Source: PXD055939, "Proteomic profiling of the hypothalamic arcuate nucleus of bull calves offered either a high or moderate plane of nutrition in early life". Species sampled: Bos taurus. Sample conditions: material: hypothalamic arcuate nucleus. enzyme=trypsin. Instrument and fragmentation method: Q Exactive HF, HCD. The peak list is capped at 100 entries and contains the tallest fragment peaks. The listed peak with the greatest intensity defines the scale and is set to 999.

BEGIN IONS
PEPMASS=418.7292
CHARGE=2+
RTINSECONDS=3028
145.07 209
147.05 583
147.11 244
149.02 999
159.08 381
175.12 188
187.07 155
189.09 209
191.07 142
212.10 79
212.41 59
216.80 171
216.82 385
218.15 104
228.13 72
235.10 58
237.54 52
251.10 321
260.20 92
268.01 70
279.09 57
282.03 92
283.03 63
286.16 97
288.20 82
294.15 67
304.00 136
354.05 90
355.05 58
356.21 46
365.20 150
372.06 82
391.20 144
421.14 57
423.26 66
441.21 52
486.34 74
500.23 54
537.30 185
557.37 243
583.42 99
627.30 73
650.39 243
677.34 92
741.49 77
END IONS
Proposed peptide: DALNYLK
Reliability: 98%
Formula: C38H61N9O12
Explained intensity: 19%
Cleavages seen: 5 of 6
Precursor neutral mass: 835.444 Da
Order not fixed by the main ion series: D1-A2
Explained peaks: a2 159.08 | y1 147.11 | y5 650.39 | y4 537.30 | b2 187.07 | y2 260.20 | y3 423.26